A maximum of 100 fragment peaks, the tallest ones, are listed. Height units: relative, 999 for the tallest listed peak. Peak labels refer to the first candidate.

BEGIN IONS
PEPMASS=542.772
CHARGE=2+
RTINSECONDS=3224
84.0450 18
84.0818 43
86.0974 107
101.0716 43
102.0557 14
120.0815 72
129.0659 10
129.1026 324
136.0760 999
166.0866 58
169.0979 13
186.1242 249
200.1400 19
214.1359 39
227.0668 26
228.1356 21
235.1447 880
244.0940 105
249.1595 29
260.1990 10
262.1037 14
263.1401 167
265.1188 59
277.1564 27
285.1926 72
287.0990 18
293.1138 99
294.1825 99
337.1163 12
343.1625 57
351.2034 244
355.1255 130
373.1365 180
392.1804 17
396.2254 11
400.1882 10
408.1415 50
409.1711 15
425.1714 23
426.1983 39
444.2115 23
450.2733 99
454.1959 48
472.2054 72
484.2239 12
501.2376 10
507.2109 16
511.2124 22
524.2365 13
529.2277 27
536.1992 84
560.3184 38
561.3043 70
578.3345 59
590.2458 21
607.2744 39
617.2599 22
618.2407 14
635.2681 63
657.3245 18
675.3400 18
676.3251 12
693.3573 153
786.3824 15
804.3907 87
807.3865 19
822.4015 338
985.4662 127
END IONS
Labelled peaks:
ion	m/z
imm(E-H2O)	84.05
imm(K-NH3)	84.08
imm(Q)	101.07
imm(E)	102.06
imm(F)	120.08
imm(Y)	136.08
y1	166.09
internal GK	186.12
internal QV-CO	200.14
internal QV	228.14
a2	235.14
internal DQ	244.09
b2	263.14
internal YE-CO	265.12
y2-NH3	277.16
internal VGK	285.19
internal YE	293.11
y2	294.18
internal DQV	343.16
y3	351.20
internal EDQ-H2O	355.13
internal EDQ	373.14
b3	392.18
internal YED	408.14
y4	450.27
internal EDQV	472.21
b4	507.21
internal YEDQ	536.20
y5-NH3	561.30
y5	578.33
a5	607.27
b5-H2O	617.26
b5-NH3	618.24
b5	635.27
y6	693.36
y7-H2O	804.39
y7	822.40
y8	985.47
Possible sequences:
1) VYEDQVGKF [0.99]
Modified residues: none; Chemical formula: C50H73N11O16; Intensity explained: 83%; Backbone bonds with an ion: 8 of 8; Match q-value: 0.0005; Source protein: ER membrane protein complex subunit 1 (EMC1, Q8N766); Location: 22-30; Taxon: Homo sapiens; Neutral mass: 1083.529 Da; Order taken from the database: none

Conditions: Material from Homo sapiens was analysed. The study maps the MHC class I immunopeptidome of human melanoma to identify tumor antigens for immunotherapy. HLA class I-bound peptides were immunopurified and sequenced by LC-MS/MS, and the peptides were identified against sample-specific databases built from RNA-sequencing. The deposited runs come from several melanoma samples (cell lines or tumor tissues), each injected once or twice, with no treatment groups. Sample details: extract: MHC class I immunoprecipitated peptides. Protease: none. For these measurements the instrument was orbitrap.